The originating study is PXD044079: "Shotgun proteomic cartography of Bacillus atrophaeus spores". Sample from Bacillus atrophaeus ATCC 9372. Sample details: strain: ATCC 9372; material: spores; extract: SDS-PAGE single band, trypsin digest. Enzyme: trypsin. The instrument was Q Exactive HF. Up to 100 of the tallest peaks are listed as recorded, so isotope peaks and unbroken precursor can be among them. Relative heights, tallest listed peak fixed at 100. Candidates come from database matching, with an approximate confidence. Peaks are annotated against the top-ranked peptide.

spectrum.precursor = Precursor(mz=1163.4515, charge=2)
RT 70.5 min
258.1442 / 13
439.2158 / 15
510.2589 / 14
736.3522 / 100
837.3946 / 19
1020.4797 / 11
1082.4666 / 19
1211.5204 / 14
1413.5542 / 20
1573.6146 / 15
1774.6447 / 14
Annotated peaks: 439.2158 -> y3; 510.2589 -> y4; 736.3522 -> y6; 837.3946 -> y7; 1082.4666 -> y9; 1211.5204 -> y10; 1413.5542 -> y12; 1573.6146 -> y13; 258.1442 -> y2-H2O
Proposed sequence: LDYC(+57.02)SNC(+57.02)SDEMNTPEAYEK (highly likely)
Modified residues: carbamidomethylation on C4 and carbamidomethylation on C7; Elemental formula: C94H140N24O39S3; Calculated monoisotopic mass: 2324.8872 Da; Bonds covered: 8 of 18; Residues the ladder does not order: L1-N6, S8-D9, M11-N12, P14-E15, Y17-K19